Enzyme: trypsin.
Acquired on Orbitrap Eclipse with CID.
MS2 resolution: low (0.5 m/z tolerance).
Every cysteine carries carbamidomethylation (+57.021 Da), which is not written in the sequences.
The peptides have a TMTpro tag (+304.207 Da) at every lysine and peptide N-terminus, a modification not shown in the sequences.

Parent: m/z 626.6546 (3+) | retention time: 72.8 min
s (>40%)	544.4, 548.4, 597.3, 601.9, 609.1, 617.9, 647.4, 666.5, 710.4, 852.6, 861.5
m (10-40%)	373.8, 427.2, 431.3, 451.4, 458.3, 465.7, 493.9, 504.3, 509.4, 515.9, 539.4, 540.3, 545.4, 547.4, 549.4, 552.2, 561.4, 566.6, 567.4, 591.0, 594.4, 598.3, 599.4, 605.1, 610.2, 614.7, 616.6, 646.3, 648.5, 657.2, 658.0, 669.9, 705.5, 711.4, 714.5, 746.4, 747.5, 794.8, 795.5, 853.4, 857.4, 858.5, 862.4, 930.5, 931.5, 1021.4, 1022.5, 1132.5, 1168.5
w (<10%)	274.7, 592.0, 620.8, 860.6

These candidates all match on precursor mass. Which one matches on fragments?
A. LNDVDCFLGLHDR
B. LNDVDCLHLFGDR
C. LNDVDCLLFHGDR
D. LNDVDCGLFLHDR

A; LNDVDCFLGLHDR. Compare the matched b and y ions: 16 for A, 12 for B, 11 for C and 13 for D.

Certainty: 99%
Peak annotations: 597.3: y5; 647.4: b3; 861.5: b5; 710.4: y6; 852.6: b12++; 598.3: y5 iso1; 509.4: y8++; 746.4: b4; 427.2: y3; 1021.4: b6; 857.4: y7; 711.4: y6 iso1; 862.4: b5 iso1; 1132.5: y9; 616.6: y10++; 747.5: b4 iso1; 1168.5: b7; 1022.5: b6 iso1; 504.3: a2; 648.5: b3 iso1; 669.9: b9++; 858.5: y7 iso1; 620.8: parent-H2O+++